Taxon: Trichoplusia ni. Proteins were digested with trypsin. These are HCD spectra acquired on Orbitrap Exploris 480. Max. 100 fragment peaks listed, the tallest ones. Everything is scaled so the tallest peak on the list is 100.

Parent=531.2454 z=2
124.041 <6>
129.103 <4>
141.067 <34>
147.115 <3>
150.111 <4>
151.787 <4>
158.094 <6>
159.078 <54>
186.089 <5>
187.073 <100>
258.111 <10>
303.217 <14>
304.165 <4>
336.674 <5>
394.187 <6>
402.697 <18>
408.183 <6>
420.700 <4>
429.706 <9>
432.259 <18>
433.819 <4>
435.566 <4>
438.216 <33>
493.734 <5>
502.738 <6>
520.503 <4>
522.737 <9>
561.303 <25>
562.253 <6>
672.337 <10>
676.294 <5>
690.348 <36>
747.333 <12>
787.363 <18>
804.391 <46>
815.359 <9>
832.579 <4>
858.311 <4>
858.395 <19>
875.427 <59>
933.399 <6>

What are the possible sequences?
GEANEEERK [0.99]

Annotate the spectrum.
187.073 -> b2, 875.427 -> y7, 159.078 -> a2, 804.391 -> y6, 690.348 -> y5, 438.216 -> y7²⁺, 561.303 -> y4, 858.395 -> y7-NH3, 787.363 -> y6-NH3, 432.259 -> y3, 402.697 -> y6²⁺, 303.217 -> y2, 672.337 -> y5-H2O, 258.111 -> b3, 522.737 -> precursor-NH3²⁺, 429.706 -> y7-NH3²⁺, 394.187 -> y6-NH3²⁺, 158.094 -> int(AN-CO), 502.738 -> y8²⁺, 336.674 -> y5-H2O²⁺, 493.734 -> y8-H2O²⁺, 186.089 -> int(AN), 129.103 -> y1-H2O, 147.115 -> y1

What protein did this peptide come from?
60S ribosomal protein L13 (LOC113497028, A0A7E5VV98), residues 135 to 143.

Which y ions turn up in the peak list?
y1, y2, y3, y4, y5, y6, y7 and y8.

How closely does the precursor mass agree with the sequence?
The calculated value is m/z 531.2465, and the resulting error is -2.1 ppm.

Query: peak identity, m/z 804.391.
The ion y6 accounts for m/z 804.391: the last 6 residues (NEEERK), charge 1+.